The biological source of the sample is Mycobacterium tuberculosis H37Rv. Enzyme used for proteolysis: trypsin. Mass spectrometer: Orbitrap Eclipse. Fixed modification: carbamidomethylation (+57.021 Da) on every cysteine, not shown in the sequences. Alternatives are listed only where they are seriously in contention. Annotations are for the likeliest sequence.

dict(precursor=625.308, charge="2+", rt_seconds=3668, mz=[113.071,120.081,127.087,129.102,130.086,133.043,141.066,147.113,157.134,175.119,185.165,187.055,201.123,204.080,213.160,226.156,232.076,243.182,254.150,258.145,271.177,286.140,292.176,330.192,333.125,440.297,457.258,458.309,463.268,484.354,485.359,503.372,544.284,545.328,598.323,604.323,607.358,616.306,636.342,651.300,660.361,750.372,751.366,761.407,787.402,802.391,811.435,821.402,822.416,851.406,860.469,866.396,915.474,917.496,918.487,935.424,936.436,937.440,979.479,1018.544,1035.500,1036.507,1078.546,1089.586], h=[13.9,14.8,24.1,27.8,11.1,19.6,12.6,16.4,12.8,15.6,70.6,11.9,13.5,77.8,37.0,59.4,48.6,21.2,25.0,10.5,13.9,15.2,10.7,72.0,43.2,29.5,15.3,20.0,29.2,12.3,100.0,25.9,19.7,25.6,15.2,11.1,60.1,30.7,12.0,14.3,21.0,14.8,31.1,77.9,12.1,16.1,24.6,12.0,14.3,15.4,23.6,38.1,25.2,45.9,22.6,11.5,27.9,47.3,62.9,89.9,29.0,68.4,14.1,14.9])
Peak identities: 147.113: y1 +K, 545.328: y5, 660.361: y6 +D, 761.407: y7 +T, 860.469: y8 +V, 917.496: y9 +G, 1018.544: y10 +T, 1089.586: y11 +A, 232.076: b2 +CA, 333.125: b3 +T, 129.102: y1-H2O, 130.086: y1-NH3, 133.043: a1, 204.080: a2, 616.306: precursor-H2O 2+, 258.145: internal-TGV, 286.140: internal-GDL
Call: CATGVTDGDLLK
Reliability: very high, 99%
Theoretical neutral mass: 1248.6020 Da; Intensity explained: 32%; Protein's organism: Mycobacterium tuberculosis; Residues whose order the peaks leave open: G8-L11